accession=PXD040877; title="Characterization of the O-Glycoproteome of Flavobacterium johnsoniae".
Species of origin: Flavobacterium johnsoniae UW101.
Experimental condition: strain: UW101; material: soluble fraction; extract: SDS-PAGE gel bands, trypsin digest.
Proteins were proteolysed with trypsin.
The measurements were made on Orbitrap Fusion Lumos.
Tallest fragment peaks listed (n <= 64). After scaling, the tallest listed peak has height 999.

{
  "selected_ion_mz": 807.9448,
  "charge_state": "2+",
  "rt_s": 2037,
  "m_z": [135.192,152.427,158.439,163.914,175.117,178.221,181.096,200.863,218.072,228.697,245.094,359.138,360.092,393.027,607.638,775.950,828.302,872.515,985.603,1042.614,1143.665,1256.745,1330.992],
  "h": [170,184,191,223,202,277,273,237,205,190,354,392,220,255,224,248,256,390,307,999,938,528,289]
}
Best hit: M[Oxidation]PNLTGIEVVEKLR
Match confidence: firm
Lower-ranked matches: none
Modified residues: oxidation on M1
Molecular formula: C70H123N19O22S
Explained intensity: 58%
Cleavages seen: 7 of 13
Species: Flavobacterium johnsoniae
What each peak is: 175.12 [y1] | 181.10 [b2-CH4SO] | 245.09 [b2] | 359.14 [b3] | 872.52 [y7] | 985.60 [y8] | 1042.61 [y9] | 1143.67 [y10] | 1256.75 [y11]